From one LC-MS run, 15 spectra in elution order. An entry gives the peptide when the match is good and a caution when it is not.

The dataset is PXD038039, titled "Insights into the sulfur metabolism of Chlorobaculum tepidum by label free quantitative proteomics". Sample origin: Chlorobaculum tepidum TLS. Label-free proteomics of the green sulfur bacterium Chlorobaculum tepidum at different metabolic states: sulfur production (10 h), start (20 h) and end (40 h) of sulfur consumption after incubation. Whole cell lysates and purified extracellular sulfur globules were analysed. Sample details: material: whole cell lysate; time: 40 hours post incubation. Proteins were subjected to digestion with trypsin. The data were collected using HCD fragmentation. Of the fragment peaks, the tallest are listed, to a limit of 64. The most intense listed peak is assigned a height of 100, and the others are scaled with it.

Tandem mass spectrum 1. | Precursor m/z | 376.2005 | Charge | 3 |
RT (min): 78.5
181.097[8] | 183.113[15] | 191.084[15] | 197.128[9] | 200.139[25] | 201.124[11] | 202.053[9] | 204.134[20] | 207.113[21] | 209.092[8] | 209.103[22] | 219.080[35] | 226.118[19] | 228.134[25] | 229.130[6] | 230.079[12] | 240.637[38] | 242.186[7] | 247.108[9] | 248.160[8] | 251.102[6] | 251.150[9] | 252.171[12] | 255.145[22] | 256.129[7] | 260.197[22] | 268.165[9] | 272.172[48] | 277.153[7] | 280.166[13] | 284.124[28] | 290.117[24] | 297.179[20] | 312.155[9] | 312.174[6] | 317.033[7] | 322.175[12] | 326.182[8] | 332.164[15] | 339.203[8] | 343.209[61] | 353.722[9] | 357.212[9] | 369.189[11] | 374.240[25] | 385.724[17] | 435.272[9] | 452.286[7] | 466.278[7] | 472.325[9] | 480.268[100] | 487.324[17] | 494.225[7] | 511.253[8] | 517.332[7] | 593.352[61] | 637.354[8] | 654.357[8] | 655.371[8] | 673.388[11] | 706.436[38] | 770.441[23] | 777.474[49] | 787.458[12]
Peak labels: 272.17 [y2], 343.21 [y3], 480.27 [y4], 240.64 [y4^2], 593.35 [y5], 297.18 [y5^2], 706.44 [y6], 353.72 [y6^2], 777.47 [y7], 219.08 [b2], 255.15 [y2-NH3], 326.18 [y3-NH3], 191.08 [a2], 209.10 [internal HA], 251.15 [internal LH], 435.27 [internal ALLH]
Candidates, best first: {"M[Oxidation]AMALLHAPR": "98%"}
Modifications: oxidation on M1
Mass error: +0.9 ppm
Cleavages seen: 7 of 9
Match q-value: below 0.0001
Species: Chlorobaculum tepidum
Residues whose order the peaks leave open: M1-A2, P9-R10
Another precursor seems to contribute: NIKPGELNLK (3+, m/z 375.89): 228.13 [b2], 260.20 [y2], 374.24 [y3], 487.32 [y4], 673.39 [y6], 770.44 [y7]

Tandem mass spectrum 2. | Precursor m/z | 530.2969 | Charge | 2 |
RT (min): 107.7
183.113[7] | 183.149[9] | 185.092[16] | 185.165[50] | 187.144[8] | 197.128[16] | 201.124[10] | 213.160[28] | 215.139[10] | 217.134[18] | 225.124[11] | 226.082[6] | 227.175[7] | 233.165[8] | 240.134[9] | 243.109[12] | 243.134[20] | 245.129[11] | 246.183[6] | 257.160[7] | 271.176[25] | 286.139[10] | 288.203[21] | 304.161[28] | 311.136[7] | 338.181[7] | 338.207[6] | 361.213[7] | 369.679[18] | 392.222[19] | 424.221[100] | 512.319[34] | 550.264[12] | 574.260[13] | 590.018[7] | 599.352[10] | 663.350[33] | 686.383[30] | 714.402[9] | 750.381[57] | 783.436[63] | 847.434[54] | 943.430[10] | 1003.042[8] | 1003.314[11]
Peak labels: 550.26 [y4], 663.35 [y5], 750.38 [y6], 847.43 [y7], 424.22 [y7^2], 213.16 [b2], 257.16 [y2-NH3], 599.35 [y5-CH4SO], 686.38 [y6-CH4SO], 783.44 [y7-CH4SO], 392.22 [y7-CH4SO^2], 185.17 [a2]
Candidates, best first: {"IVPSLEM[Oxidation]VR": "99%"}
Modifications: oxidation on M7
Mass error: -0.2 ppm
Cleavages seen: 4 of 8
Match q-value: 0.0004
Species: Chlorobaculum tepidum
Residues whose order the peaks leave open: I1-V2, E6-R9

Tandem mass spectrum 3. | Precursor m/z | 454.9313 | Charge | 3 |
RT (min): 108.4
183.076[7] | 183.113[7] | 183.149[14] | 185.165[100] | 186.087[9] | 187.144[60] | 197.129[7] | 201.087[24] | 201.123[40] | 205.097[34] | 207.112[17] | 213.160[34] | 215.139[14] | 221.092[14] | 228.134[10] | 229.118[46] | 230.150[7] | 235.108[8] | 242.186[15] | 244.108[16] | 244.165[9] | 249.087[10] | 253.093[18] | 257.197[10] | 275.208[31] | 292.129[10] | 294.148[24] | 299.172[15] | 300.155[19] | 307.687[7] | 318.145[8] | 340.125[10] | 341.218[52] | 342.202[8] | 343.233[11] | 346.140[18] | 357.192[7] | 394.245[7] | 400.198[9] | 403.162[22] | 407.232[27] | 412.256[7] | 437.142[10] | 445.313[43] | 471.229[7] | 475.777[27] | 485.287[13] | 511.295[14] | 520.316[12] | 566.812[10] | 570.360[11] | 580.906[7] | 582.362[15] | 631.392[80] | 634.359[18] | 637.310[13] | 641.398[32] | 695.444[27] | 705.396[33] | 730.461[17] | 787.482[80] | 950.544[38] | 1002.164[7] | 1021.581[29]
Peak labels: 275.21 [y2], 445.31 [y4], 631.39 [y5], 730.46 [y6], 787.48 [y7], 394.25 [y7^2], 950.54 [y8], 475.78 [y8^2], 1021.58 [y9], 511.30 [y9^2], 213.16 [b2], 342.20 [b3], 257.20 [y2-H2O], 307.69 [y5-NH3^2], 566.81 [y10-H2O^2], 185.17 [a2], 292.13 [internal AYG], 300.16 [internal VEA], 357.19 [internal WGL], 400.20 [internal GVWG], 485.29 [internal WGLK]
Candidates, best first: {"IVEAYGVWGLKK": "99%"}
Modifications: none
Mass error: +1.0 ppm
Cleavages seen: 8 of 11
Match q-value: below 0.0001
Species: Chlorobaculum tepidum
Residues whose order the peaks leave open: I1-V2, G9-L10
Another precursor seems to contribute: GFANILM[Oxidation]K (2+, m/z 455.25): 205.10 [b2], 294.15 [y2], 407.23 [y3], 520.32 [y4], 634.36 [y5], 705.40 [y6]

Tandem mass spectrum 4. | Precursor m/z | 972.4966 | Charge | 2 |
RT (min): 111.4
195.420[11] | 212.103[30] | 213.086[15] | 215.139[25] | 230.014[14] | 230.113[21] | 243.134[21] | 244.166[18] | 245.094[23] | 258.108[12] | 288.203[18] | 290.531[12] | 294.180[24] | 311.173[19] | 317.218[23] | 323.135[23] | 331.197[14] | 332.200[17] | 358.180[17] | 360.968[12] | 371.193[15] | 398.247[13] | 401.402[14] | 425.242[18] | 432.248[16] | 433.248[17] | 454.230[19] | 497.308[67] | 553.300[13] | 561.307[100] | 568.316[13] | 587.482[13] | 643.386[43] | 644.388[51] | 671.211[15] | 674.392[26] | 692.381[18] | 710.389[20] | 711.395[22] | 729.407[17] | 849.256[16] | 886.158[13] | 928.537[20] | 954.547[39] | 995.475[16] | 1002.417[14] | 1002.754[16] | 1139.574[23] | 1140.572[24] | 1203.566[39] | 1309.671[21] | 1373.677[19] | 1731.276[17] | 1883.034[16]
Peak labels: 317.22 [y3], 561.31 [y5], 674.39 [y6], 1203.57 [y12], 1373.68 [y14], 243.13 [b2], 371.19 [b3], 497.31 [y5-CH4SO], 1139.57 [y12-CH4SO], 1309.67 [y14-CH4SO], 454.23 [b4-H2O], 553.30 [b5-H2O], 215.14 [a2], 358.18 [internal LPM[Oxidation]], 1140.57 [y12-CH4SO M+1]
Candidates, best first: {"LEQTVAVGDGANDLPM[Oxidation]LGK": "90%"}
Modifications: oxidation on M16
Mass error: +6.0 ppm
Cleavages seen: 7 of 18
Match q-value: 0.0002
Species: Chlorobaculum tepidum
Residues whose order the peaks leave open: L1-E2, T4-V5, A6-V7, G8-D13, P15-M16, L17-K19

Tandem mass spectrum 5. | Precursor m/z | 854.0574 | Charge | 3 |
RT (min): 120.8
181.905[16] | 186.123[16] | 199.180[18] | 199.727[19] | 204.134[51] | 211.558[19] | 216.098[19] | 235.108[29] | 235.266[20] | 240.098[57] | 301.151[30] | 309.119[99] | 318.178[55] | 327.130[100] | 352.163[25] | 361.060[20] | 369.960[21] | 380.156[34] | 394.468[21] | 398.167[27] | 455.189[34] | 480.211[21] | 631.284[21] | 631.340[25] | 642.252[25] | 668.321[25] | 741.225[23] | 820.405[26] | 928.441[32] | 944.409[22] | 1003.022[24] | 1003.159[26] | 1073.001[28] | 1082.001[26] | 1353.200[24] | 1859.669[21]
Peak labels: 204.13 [y2], 318.18 [y3], 820.41 [y14^2], 928.44 [y16^2], 1082.00 [y19^2], 240.10 [b2], 327.13 [b3], 398.17 [b4], 455.19 [b5], 186.12 [y2-H2O], 301.15 [y3-NH3], 631.34 [y11-H2O^2], 1073.00 [y19-H2O^2], 309.12 [b3-H2O], 380.16 [b4-H2O], 216.10 [internal QS]
Candidates, best first: {"[Gln->pyro-Glu]-QQSAGSYSEMTQYREEIASLNGK": "90%"}
Modifications: cyclisation to pyroglutamate on the N-terminus
Mass error: -1.7 ppm
Cleavages seen: 8 of 22
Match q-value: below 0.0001
Species: Chlorobaculum tepidum
Residues whose order the peaks leave open: Q1-Q2, S6-Y7, S8-E9, M10-L20, G22-K23

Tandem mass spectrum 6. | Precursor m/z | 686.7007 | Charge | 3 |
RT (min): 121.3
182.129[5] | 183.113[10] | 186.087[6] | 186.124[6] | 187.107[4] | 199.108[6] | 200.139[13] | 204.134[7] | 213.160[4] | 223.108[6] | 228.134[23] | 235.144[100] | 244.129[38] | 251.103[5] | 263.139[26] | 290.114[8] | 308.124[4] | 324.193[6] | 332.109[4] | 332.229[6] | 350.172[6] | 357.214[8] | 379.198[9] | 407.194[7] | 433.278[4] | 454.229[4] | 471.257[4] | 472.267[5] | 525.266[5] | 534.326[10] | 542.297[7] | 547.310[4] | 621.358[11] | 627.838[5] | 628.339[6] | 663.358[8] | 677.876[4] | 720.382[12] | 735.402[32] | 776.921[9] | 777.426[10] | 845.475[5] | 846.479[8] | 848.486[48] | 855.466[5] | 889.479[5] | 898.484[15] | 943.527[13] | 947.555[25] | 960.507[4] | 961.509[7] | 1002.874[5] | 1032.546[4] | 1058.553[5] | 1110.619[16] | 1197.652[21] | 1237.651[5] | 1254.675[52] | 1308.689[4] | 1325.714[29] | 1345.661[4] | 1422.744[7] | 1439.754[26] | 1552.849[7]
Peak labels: 332.23 [y3], 433.28 [y4], 534.33 [y5], 621.36 [y6], 735.40 [y7], 848.49 [y8], 947.56 [y9], 1110.62 [y10], 1197.65 [y11], 1254.68 [y12], 627.84 [y12^2], 1325.71 [y13], 663.36 [y13^2], 1439.75 [y14], 720.38 [y14^2], 1552.85 [y15], 776.92 [y15^2], 898.48 [y18^2], 263.14 [b2], 350.17 [b3], 407.19 [b4], 1237.65 [y12-NH3], 1308.69 [y13-NH3], 889.48 [y18-H2O^2], 235.14 [a2], 379.20 [a4], 186.09 [internal NA], 186.12 [internal GK], 200.14 [internal LN-CO], 213.16 [internal VL], 223.11 [internal YS-CO], 228.13 [internal LN], 244.13 [internal SGV], 251.10 [internal YS], 290.11 [internal YSG-H2O], 308.12 [internal YSG], 357.21 [internal SGVL], 628.34 [y12^2 M+1], 777.43 [y15^2 M+1]
Candidates, best first: {"VYSGVLNAGSYVLNSTTGKK": "95%"}
Modifications: none
Mass error: +0.5 ppm
Cleavages seen: 16 of 19
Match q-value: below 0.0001
Species: Chlorobaculum tepidum
Residues whose order the peaks leave open: V1-Y2, G18-K20
Another precursor seems to contribute: VSEDPWIALSEK (2+, m/z 687.35): 187.11 [b2], 547.31 [y5], 846.48 [y7], 943.53 [y8], 1058.55 [y9]

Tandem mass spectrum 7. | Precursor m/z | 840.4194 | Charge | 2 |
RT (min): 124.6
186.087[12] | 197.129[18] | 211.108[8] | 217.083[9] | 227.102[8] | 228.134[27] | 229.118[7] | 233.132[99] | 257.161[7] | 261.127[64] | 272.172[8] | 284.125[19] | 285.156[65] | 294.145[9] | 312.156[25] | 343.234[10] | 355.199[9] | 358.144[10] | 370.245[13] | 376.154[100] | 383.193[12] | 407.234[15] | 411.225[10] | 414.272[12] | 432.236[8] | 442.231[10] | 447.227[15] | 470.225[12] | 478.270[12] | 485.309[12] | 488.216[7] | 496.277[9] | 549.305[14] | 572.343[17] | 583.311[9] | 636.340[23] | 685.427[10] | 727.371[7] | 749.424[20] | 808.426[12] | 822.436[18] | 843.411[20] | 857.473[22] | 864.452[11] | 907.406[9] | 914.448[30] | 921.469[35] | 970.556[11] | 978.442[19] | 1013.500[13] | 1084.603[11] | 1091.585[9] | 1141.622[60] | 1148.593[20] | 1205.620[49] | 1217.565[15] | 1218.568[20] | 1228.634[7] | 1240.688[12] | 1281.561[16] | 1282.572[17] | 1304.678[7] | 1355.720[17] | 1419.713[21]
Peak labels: 407.23 [y3], 478.27 [y4], 549.31 [y5], 636.34 [y6], 749.42 [y7], 864.45 [y8], 921.47 [y9], 1091.59 [y11], 1148.59 [y12], 1205.62 [y13], 1304.68 [y14], 1419.71 [y15], 261.13 [b2], 376.15 [b3], 343.23 [y3-CH4SO], 414.27 [y4-CH4SO], 485.31 [y5-CH4SO], 572.34 [y6-CH4SO], 685.43 [y7-CH4SO], 857.47 [y9-CH4SO], 970.56 [y10-CH4SO], 1084.60 [y12-CH4SO], 1141.62 [y13-CH4SO], 1240.69 [y14-CH4SO], 1355.72 [y15-CH4SO], 197.13 [b2-CH4SO], 312.16 [b3-CH4SO], 358.14 [b3-H2O], 411.23 [b4-CH4SO], 233.13 [a2], 808.43 [precursor-CH4SO^2], 228.13 [internal GGI], 229.12 [internal ID], 285.16 [internal GGGI]
Candidates, best first: {"M[Oxidation]IDVGGGIGDISAAM[Oxidation]LK": "99%"}
Modifications: oxidation on M1 and oxidation on M15
Mass error: -1.6 ppm
Cleavages seen: 12 of 16
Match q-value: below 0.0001
Species: Chlorobaculum tepidum
Residues whose order the peaks leave open: M1-I2, G7-I8, M15-K17

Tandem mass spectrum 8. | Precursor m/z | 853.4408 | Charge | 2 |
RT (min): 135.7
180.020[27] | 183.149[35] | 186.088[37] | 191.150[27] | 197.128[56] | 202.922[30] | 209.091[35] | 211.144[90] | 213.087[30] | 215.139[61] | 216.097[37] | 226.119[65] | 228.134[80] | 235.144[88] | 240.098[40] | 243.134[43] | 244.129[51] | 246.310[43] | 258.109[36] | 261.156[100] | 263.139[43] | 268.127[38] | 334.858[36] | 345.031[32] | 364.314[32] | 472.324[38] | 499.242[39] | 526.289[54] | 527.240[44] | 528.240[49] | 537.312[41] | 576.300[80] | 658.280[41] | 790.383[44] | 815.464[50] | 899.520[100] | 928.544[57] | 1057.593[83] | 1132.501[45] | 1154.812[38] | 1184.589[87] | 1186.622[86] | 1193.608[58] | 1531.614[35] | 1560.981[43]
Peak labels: 472.32 [y4], 815.46 [y7], 928.54 [y8], 1057.59 [y9], 1186.62 [y10], 263.14 [b2], 235.14 [a2]
Candidates, best first: {"VYEQEEIDVEAIIR": "90%"}
Modifications: none
Mass error: +5.9 ppm
Cleavages seen: 6 of 13
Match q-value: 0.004
Species: Chlorobaculum tepidum
Residues whose order the peaks leave open: V1-Y2, E3-Q4, D8-E10, A11-R14

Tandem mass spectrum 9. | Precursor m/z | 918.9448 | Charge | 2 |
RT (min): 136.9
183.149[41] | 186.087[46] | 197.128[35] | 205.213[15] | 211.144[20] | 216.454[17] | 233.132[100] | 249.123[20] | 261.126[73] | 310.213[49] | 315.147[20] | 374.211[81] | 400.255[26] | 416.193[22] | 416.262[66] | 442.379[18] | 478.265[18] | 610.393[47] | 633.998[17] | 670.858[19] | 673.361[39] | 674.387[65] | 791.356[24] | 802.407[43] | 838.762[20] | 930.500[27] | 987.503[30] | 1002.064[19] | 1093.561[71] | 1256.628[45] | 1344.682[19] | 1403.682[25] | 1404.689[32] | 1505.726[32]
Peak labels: 416.26 [y3], 673.36 [y6], 802.41 [y7], 930.50 [y8], 1093.56 [y9], 1256.63 [y10], 1403.68 [y11], 186.09 [b2], 315.15 [b3-H2O], 416.19 [b4-H2O], 1404.69 [y11 M+1]
Candidates, best first: {"NAFTFYYKEAADQLR": "90%"}
Modifications: none
Mass error: -5.0 ppm
Cleavages seen: 8 of 14
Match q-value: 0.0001
Species: Chlorobaculum tepidum
Residues whose order the peaks leave open: N1-A2, F3-T4, A10-D12, Q13-R15

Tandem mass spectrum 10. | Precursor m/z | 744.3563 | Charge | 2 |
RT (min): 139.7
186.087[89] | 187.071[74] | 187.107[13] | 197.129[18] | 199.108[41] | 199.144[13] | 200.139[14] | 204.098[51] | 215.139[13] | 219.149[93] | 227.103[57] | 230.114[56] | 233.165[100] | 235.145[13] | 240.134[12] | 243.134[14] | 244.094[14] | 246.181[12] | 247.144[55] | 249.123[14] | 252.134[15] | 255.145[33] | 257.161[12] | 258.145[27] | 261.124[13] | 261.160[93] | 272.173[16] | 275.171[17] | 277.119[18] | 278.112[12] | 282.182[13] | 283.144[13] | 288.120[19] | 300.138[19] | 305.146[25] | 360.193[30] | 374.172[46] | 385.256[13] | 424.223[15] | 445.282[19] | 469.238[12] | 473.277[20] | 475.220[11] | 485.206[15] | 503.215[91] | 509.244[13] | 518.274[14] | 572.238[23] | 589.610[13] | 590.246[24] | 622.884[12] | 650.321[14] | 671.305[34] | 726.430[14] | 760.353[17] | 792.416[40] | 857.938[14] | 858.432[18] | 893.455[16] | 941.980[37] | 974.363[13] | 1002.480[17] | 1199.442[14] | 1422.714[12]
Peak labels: 204.10 [y2], 305.15 [y3], 261.16 [b2], 424.22 [b3], 650.32 [b5], 186.09 [y2-H2O], 187.07 [y2-NH3], 288.12 [y3-NH3], 233.17 [a2], 240.13 [internal SVA-H2O], 258.15 [internal SVA], 374.17 [internal PEF], 503.22 [internal PEFE], 590.25 [internal PEFES]
Candidates, best first: {"IFYPEFESVATQG": "90%"}
Modifications: none
Mass error: +0.0 ppm
Cleavages seen: 5 of 12
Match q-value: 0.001
Species: Chlorobaculum tepidum
Residues whose order the peaks leave open: I1-F2, P4-E5, F6-A10, Q12-G13

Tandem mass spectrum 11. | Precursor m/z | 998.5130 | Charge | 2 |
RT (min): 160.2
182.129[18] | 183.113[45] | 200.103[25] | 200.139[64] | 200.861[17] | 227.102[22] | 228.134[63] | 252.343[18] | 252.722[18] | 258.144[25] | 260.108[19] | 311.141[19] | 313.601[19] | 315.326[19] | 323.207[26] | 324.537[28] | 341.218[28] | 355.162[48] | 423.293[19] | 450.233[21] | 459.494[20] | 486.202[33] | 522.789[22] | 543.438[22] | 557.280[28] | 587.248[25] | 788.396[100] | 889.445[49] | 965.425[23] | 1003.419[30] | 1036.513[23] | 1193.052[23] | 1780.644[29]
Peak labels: 788.40 [y7], 889.45 [y8], 1036.51 [y9], 228.13 [b2], 341.22 [b3], 323.21 [b3-H2O], 200.14 [a2], 258.14 [internal LSG], 355.16 [internal PEQ], 486.20 [internal PEQM]
Candidates, best first: {"QVLSGIAQYFTPEQMVGK": "90%"}
Modifications: none
Mass error: -1.1 ppm
Cleavages seen: 5 of 17
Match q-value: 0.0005
Species: Chlorobaculum tepidum
Residues whose order the peaks leave open: Q1-V2, S4-Y9, P12-K18

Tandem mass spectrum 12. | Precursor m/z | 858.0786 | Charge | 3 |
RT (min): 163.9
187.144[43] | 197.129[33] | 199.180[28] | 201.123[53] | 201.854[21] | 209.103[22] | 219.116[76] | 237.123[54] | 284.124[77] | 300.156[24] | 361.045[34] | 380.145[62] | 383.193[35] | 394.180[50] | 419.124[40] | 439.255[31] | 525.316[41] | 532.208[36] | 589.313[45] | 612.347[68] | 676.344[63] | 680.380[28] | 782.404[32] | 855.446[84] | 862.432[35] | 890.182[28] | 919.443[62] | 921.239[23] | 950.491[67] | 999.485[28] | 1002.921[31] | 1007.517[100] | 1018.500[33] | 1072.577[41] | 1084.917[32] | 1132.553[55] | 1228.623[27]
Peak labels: 589.31 [y5], 676.34 [y6], 862.43 [y7], 919.44 [y8], 380.15 [b3], 525.32 [y5-CH4SO], 612.35 [y6-CH4SO], 855.45 [y8-CH4SO], 1132.55 [y10-CH4SO], 237.12 [a2]
Candidates, best first: {"TYDIGIM[Oxidation]PADVAINYGWSGPM[Oxidation]LR": "60%", "none of these": "40%"}

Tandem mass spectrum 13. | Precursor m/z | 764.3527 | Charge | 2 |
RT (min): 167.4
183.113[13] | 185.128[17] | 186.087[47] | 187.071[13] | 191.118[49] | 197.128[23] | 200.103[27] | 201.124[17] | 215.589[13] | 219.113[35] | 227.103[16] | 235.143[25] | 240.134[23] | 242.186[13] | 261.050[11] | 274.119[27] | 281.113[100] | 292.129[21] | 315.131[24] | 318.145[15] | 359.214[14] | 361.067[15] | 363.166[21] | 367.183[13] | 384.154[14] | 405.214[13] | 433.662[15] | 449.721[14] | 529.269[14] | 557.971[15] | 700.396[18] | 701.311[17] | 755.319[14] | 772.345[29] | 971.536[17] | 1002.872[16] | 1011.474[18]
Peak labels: 281.11 [y2], 186.09 [b2], 315.13 [b3], 701.31 [b7], 772.35 [b8], 384.15 [b4-H2O], 755.32 [b8-NH3], 1011.47 [b11-H2O], 274.12 [internal GSF-H2O], 292.13 [internal GSF], 363.17 [internal GSFA], 405.21 [internal LGSF]
Candidates, best first: {"NAESLDAALGSFAFD": "90%"}
Modifications: none
Mass error: +1.3 ppm
Cleavages seen: 5 of 14
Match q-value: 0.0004
Species: Chlorobaculum tepidum
Residues whose order the peaks leave open: N1-A2, S4-A7, L9-A13, F14-D15

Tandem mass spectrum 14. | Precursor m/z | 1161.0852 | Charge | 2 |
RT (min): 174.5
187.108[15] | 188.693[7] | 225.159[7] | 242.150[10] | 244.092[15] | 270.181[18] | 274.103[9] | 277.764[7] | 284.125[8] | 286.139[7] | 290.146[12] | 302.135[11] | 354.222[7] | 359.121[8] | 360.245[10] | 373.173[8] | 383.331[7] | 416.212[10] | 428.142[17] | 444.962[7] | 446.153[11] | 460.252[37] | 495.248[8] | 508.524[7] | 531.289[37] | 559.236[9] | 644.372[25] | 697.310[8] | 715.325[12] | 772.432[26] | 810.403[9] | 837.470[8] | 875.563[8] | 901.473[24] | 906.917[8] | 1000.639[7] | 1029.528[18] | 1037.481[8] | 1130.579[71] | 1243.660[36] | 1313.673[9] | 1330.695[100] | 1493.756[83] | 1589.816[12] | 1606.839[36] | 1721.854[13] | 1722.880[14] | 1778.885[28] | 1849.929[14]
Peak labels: 290.15 [y2], 460.25 [y4], 531.29 [y5], 644.37 [y6], 772.43 [y7], 901.47 [y8], 1029.53 [y9], 1130.58 [y10], 1243.66 [y11], 1330.70 [y12], 1493.76 [y13], 1606.84 [y14], 1721.85 [y15], 1778.89 [y16], 1849.93 [y17], 270.18 [b3], 715.33 [b8], 1313.67 [y12-NH3], 1589.82 [y14-NH3], 697.31 [b8-H2O], 810.40 [b9-H2O], 187.11 [internal VS], 242.15 [internal QL], 244.09 [internal DAG], 274.10 [internal SDA], 284.13 [internal VSD-H2O], 286.14 [internal GDL], 302.14 [internal VSD], 359.12 [internal DAGD], 373.17 [internal VSDA]
Candidates, best first: {"GLVSDAGDLYSLTQEQLAGLDR": "99%"}
Modifications: none
Mass error: +0.5 ppm
Cleavages seen: 16 of 21
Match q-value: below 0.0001
Species: Chlorobaculum tepidum
Residues whose order the peaks leave open: G1-V3, S4-D5, G19-L20, D21-R22

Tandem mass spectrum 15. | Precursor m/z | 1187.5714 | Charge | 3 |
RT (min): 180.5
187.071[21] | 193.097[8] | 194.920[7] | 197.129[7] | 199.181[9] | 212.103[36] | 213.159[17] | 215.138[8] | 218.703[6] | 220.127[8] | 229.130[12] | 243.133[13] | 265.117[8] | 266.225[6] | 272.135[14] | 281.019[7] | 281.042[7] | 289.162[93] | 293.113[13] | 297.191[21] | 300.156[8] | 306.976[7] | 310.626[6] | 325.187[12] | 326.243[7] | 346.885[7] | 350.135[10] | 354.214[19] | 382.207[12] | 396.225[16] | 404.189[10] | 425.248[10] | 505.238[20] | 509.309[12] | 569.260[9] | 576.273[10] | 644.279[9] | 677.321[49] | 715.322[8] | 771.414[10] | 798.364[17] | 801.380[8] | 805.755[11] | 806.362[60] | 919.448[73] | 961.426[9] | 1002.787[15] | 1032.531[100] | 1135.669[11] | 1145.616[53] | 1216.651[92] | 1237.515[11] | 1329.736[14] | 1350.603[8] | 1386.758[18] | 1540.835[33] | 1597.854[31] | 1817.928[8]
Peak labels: 289.16 [y2], 404.19 [y3], 505.24 [y4], 576.27 [y5], 677.32 [y6], 806.36 [y7], 919.45 [y8], 1032.53 [y9], 1145.62 [y10], 1216.65 [y11], 1329.74 [y12], 1386.76 [y13], 1540.84 [y15], 1597.85 [y16], 1817.93 [y18], 715.32 [b8], 1237.52 [b12], 1350.60 [b13], 272.14 [y2-NH3], 569.26 [b6-H2O], 798.36 [b9-H2O], 961.43 [b10-H2O], 187.07 [internal GE], 197.13 [internal IT-H2O], 212.10 [internal GPG], 215.14 [internal IT], 243.13 [internal EL], 265.12 [internal TY], 293.11 [internal YE], 300.16 [internal GEL], 325.19 [internal PGGI], 350.14 [internal YEG], 396.23 [internal PGGIA], 509.31 [internal PGGIAI]
Candidates, best first: {"GTGELEGATYEEITYEGYGPGGIAIIIETATDNR": "99%"}
Modifications: none
Mass error: +2.3 ppm
Cleavages seen: 18 of 33
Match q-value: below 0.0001
Species: Chlorobaculum tepidum
Residues whose order the peaks leave open: G1-A8, T9-E12, T14-E16, G17-Y18, P20-G21, N33-R34